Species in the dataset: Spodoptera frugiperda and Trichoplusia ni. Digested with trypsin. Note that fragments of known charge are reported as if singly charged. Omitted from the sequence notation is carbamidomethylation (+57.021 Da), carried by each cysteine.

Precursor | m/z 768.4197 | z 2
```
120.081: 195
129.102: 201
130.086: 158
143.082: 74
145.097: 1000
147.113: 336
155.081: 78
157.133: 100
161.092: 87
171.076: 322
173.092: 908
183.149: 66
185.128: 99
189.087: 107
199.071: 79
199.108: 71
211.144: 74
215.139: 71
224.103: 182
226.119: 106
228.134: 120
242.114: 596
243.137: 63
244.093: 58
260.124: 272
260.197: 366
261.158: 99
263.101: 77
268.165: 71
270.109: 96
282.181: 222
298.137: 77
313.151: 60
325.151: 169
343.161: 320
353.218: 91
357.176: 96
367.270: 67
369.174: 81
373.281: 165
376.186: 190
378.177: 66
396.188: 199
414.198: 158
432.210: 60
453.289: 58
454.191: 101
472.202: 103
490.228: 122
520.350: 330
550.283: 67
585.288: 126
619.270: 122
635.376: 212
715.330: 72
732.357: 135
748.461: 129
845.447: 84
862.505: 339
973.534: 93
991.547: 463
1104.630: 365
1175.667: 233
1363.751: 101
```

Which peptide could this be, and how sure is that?
  TASTALENLDFILK (0.99)

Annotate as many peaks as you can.
120.081	imm. F
129.102	y1-H2O
130.086	y1-NH3
145.097	a2
147.113	y1
155.081	b2-H2O
157.133	AL-CO internal
161.092	ST-CO internal
171.076	ST-H2O internal
173.092	b2
185.128	AL internal
189.087	ST internal
228.134	NL internal
242.114	b3-H2O
244.093	EN internal
260.124	b3
260.197	y2
261.158	FI internal
263.101	DF internal
343.161	b4-H2O
357.176	LEN internal
373.281	y3
376.186	LDF internal
414.198	b5-H2O
432.210	b5
472.202	ENLD internal
490.228	NLDF internal
520.350	y4
635.376	y5
748.461	y6
862.505	y7
973.534	y8-H2O
991.547	y8
1104.630	y9
1175.667	y10
1363.751	y12

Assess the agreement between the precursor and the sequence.
A theoretical m/z of 768.4194 puts the error at +0.4 ppm.